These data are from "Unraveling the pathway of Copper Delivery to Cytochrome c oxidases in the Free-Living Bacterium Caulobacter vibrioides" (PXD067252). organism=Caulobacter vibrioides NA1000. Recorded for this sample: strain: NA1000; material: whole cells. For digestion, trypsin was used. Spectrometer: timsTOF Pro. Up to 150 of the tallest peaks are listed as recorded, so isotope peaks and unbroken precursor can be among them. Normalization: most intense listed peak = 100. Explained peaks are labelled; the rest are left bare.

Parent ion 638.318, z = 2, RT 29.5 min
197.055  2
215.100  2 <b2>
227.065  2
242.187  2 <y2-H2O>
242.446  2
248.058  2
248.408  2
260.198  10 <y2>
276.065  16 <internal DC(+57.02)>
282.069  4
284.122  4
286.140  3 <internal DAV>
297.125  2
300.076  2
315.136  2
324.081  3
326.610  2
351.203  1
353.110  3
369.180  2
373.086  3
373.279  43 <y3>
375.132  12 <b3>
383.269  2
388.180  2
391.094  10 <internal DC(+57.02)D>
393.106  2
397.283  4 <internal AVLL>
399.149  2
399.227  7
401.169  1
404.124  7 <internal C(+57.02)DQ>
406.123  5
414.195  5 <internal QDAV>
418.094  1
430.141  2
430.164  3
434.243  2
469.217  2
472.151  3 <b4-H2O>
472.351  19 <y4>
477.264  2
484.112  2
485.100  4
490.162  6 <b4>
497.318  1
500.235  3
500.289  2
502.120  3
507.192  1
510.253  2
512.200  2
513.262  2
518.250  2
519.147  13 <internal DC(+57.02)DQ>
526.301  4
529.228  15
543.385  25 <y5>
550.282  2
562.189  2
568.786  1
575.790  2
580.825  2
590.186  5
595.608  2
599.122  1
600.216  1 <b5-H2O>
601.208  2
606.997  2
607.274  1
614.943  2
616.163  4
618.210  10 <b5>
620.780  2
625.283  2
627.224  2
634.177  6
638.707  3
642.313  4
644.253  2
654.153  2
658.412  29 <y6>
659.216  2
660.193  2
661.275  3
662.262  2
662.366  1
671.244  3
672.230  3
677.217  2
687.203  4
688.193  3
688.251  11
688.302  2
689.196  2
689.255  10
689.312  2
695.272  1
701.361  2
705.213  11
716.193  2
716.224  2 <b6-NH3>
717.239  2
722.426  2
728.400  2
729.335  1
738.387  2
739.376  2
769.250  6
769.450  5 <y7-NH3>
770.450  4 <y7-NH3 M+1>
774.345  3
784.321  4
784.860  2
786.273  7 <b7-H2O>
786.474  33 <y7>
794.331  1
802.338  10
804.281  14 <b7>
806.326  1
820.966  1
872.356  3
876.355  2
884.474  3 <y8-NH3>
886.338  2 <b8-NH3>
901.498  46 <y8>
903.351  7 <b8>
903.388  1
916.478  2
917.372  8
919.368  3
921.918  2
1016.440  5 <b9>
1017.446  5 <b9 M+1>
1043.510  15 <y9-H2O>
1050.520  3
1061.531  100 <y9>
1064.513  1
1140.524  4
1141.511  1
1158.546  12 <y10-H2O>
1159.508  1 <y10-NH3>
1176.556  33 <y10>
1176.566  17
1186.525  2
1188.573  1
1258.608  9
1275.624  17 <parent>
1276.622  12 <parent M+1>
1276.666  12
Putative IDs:
1. VDC(+57.02)DQDAVLLK [99%]
Matched intensity: 62%
Cleavages seen: 9 of 10
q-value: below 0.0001
Protein match: Phosphoribosyl-AMP cyclohydrolase (hisI, B8GZS0)
Taxon: Caulobacter vibrioides
Measured neutral mass: 1274.621 Da
Order taken from the database: L10-K11